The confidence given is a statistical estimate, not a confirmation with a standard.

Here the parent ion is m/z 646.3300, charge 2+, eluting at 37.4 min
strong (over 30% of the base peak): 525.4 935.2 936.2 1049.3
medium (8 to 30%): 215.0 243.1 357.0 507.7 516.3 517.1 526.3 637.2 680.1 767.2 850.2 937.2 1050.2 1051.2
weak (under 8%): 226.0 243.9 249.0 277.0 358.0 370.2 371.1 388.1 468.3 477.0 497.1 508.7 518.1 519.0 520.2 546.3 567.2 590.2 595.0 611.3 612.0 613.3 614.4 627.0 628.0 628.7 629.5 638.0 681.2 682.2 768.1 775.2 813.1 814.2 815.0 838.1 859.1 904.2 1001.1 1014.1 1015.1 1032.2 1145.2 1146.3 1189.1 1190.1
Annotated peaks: y3 +QIK = 388.1; y4 +E = 517.1; y5 +Y = 680.1; y6 +S = 767.2; y7 +A = 838.1; y8 +P = 935.2; y9 +N = 1049.3; y9^2 = 525.4; b2 +LE = 243.1; b3 +N = 357.0; b6 +PAS = 612.0; b7 +Y = 775.2; b8 +E = 904.2; y9-H2O^2 = 516.3; b6-NH3 = 595.0; a2 = 215.0; a5 = 497.1; parent-H2O^2 = 637.2; b3+i = 358.0; y4+i = 518.1; y5+i = 681.2; y6+i = 768.1; y8+i = 936.2; y9+i = 1050.2
Peptide candidates:
  LENPASYEQIK (99%)
Modifications: none; Chemical formula: C57H90N14O20; Calculated monoisotopic mass: 1290.6456 Da; Precursor error: -0.1 ppm; Matched intensity: 72%; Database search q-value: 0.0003; Observed mass: 1290.645 Da; Order not shown by the fragments: L1-E2, Q9-K11

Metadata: Protease used: trypsin. Fragmentation | CID. Fragment m/z values are accurate only to about 0.5.